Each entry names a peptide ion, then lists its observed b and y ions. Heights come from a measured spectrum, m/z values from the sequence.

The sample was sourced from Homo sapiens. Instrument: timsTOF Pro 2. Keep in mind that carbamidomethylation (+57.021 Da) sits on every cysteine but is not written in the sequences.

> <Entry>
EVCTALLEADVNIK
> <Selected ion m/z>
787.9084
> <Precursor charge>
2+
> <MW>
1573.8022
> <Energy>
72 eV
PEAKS
260.197 [295][y2] 374.240 [929][y3] 473.308 [282][y4] 561.234 [128][b5]
659.372 [378][y6] 787.402 [500][b7] 788.415 [948][y7] 901.499 [999][y8]
1014.583 [58][y9] 1085.620 [506][y10] 1186.668 [83][y11] 1346.698 [269][y12]

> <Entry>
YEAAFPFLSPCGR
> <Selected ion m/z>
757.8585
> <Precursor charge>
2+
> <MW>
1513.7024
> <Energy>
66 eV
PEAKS
232.140 [136][y2] 293.113 [677][b2] 364.150 [475][b3] 392.171 [98][y3]
435.187 [129][b4] 489.224 [248][y4] 576.256 [192][y5] 582.256 [113][b5]
679.309 [43][b6] 689.340 [146][y6] 826.377 [11][b7] 836.408 [165][y7]
933.461 [999][y8] 939.461 [56][b8] 1080.530 [208][y9] 1151.567 [95][y10]
1222.604 [131][y11] 1351.646 [11][y12]

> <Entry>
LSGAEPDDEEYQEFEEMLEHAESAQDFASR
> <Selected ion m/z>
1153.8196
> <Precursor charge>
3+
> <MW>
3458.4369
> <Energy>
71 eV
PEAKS
201.123 [143][b2] 258.145 [363][b3] 262.151 [189][y2] 298.145 [117][y5 2+]
329.182 [314][b4] 333.188 [148][y3] 441.209 [156][y8 2+] 458.225 [566][b5]
480.257 [999][y4] 555.277 [260][b6] 595.283 [363][y5] 609.779 [407][y11 2+]
670.304 [127][b7] 674.300 [153][y12 2+] 723.342 [213][y6] 730.842 [285][y13 2+]
785.331 [215][b8] 794.379 [57][y7] 796.362 [164][y14 2+] 860.883 [158][y15 2+]
881.411 [407][y8] 914.374 [106][b9] 925.405 [99][y16 2+] 998.939 [197][y17 2+]
1010.454 [296][y9] 1043.416 [138][b10] 1063.460 [88][y18 2+] 1081.491 [685][y10]
1127.490 [93][y19 2+] 1189.984 [112][b20 2+] 1206.480 [249][b11] 1209.021 [104][y20 2+]
1218.550 [441][y11] 1273.542 [176][y21 2+] 1290.024 [208][b22 2+] 1333.540 [184][b23 2+]
1338.064 [182][y22 2+] 1347.592 [62][y12] 1395.577 [135][y23 2+] 1453.091 [91][y24 2+]
1460.676 [60][y13] 1463.581 [135][b13] 1501.617 [332][y25 2+] 1566.138 [330][y26 2+]
1591.717 [104][y14] 1601.657 [132][y27 2+] 1610.649 [23][b14] 1630.168 [117][y28 2+]
1673.684 [143][y29 2+] 1720.760 [91][y15] 1739.692 [65][b15] 1849.802 [67][y16]
1996.870 [26][y17]

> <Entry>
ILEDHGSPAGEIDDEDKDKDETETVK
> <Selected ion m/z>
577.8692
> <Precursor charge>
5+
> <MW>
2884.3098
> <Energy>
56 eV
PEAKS
577.319 [451][y5] 608.304 [487][b5] 665.325 [609][b6] 706.362 [231][y6]
752.357 [853][b7] 821.389 [999][y7] 849.410 [670][b8] 920.447 [695][b9]
949.484 [402][y8] 1064.511 [244][y9] 1192.606 [573][y10] 1307.633 [256][y11]
1666.729 [329][y14]